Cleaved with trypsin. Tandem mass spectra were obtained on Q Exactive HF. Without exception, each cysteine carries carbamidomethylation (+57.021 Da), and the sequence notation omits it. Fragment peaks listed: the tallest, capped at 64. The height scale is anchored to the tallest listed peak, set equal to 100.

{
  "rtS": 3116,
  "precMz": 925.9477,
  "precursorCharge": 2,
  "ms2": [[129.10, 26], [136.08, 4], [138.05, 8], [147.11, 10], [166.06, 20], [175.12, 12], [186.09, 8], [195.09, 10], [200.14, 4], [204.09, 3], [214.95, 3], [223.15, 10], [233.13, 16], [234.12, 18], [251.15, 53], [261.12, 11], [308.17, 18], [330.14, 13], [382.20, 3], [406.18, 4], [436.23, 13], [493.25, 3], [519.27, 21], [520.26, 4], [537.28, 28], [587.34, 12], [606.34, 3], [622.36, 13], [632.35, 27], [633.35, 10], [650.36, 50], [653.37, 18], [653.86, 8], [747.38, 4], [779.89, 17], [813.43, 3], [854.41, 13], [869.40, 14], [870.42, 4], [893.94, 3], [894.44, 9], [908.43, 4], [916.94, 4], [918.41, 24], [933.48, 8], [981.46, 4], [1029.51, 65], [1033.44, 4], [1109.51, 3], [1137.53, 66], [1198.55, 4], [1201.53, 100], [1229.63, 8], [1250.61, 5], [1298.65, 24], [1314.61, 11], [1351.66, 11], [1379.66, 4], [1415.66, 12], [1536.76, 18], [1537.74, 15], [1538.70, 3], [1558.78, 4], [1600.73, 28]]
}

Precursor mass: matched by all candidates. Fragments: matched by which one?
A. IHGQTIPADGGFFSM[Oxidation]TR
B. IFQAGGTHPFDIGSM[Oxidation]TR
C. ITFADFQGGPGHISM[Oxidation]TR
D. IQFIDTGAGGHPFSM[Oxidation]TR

Option A. Matched b and y ions per candidate: 14 for A, 2 for B, 2 for C and 2 for D.

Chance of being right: 0.99
Annotated peaks: 175.12 y(1) | 918.41 y(8) | 1033.44 y(9) | 1201.53 y(11) | 1314.61 y(12) | 1415.66 y(13) | 1600.73 y(15) | 869.40 y(16) 2+ | 251.15 b(2) | 308.17 b(3) | 436.23 b(4) | 537.28 b(5) | 650.36 b(6) | 933.48 b(9) | 854.41 y(8)-CH4SO | 1137.53 y(11)-CH4SO | 1250.61 y(12)-CH4SO | 1351.66 y(13)-CH4SO | 519.27 b(5)-H2O | 632.35 b(6)-H2O | 1029.51 b(11)-H2O | 223.15 a(2) | 622.36 a(6) | 916.94 precursor-H2O 2+ | 186.09 internal GQ | 195.09 internal HG